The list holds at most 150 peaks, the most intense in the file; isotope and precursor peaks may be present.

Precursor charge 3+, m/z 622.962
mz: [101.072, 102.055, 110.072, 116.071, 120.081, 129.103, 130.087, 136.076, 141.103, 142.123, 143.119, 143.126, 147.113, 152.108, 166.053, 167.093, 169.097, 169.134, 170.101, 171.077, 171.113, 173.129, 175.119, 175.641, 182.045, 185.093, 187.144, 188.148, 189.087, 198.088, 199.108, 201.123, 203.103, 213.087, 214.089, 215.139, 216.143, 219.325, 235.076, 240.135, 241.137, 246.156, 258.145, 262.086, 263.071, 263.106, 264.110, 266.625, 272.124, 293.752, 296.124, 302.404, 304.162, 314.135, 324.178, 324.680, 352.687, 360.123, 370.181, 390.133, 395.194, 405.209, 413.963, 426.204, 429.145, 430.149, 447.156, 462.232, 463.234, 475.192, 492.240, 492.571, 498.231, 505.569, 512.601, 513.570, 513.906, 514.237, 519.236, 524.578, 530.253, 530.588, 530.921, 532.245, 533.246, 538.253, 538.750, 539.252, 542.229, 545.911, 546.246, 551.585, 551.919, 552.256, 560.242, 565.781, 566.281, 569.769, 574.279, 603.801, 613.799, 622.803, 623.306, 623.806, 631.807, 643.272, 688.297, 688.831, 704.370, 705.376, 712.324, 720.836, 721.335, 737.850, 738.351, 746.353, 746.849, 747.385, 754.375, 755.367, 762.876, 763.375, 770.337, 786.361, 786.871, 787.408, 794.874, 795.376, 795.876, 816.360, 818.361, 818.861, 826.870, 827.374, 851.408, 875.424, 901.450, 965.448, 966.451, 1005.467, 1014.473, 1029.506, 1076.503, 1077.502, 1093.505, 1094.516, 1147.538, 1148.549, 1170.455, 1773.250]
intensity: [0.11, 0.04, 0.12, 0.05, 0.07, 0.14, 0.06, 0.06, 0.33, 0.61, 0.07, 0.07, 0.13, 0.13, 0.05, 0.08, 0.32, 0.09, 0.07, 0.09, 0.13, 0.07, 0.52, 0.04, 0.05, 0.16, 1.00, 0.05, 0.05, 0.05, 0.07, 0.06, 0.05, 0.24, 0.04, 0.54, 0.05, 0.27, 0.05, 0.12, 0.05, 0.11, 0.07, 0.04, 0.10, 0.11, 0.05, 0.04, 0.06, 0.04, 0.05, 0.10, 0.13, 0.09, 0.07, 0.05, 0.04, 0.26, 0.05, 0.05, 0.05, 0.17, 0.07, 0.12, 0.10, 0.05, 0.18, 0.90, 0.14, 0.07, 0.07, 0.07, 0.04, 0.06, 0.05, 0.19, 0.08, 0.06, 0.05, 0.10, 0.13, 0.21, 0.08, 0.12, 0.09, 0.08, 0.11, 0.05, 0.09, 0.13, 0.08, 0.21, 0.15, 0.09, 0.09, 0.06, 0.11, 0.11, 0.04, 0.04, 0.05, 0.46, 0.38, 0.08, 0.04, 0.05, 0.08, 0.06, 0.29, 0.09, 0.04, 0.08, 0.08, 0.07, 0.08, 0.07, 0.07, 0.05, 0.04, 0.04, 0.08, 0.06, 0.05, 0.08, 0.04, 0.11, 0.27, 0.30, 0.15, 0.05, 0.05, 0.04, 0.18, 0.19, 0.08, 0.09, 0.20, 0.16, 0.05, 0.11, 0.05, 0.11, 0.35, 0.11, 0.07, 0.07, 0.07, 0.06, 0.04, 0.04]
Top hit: ITPDM(ox)SLQNM(ox)K(gg)GTER 99%
Modified residues: oxidation on M5, oxidation on M10 and a diglycine remnant of ubiquitin on K11
Monoisotopic mass: 1865.8611 Da
Matched intensity: 44%
Bond coverage: 12 of 14
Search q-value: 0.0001
Order not shown by the fragments: I1-T2, M5-S6
Fragment assignments:
imm(Q)	101.072
imm(E)	102.055
y1	175.119
a2	187.144
a2 M+1	188.148
b2	215.139
b2 M+1	216.143
internal-TPD-H2O	296.124
y2	304.162
internal-TPD	314.135
y5²⁺	352.687
internal-PDM(ox)	360.123
y3	405.209
y6²⁺	426.204
internal-PDM(ox)S	447.156
y4	462.232
y4 M+1	463.234
y12³⁺	519.236
y8-H2O²⁺	538.253
y13³⁺	551.585
y13³⁺ M+1	551.919
y13³⁺ M+2	552.256
internal-PDM(ox)SL	560.242
y9²⁺	603.801
b6-H2O	643.272
internal-PDM(ox)SLQ	688.297
y11-CH4SO²⁺	688.831
y5	704.370
y5 M+1	705.376
y11-NH3²⁺	712.324
y11²⁺	720.836
y11²⁺ M+1	721.335
y6-CH4SO	787.408
y13-CH4SO²⁺	794.874
y13-CH4SO²⁺ M+1	795.376
y13-CH4SO²⁺ M+2	795.876
y13-NH3²⁺	818.361
y13-NH3²⁺ M+1	818.861
y13²⁺	826.870
y13²⁺ M+1	827.374
y6	851.408
y7-CH4SO	901.450
y7	965.448
y7 M+1	966.451
y8-CH4SO	1029.506
y8	1093.505
y8 M+1	1094.516

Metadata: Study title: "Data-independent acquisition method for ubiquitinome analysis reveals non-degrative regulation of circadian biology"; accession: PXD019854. The sample under study is from Homo sapiens. Conditions of this sample: strain: U2OS; material: cells; treatment: MG132 (proteasome inhibitor); dose: 10 µM; time: 4 h; medium: DMEM with 10% fetal bovine serum; extract: diGly (K-ε-GG) antibody enrichment; fraction: pool P1. The proteins were cleaved with trypsin. Tandem mass spectra were obtained on Q Exactive by means of HCD fragmentation.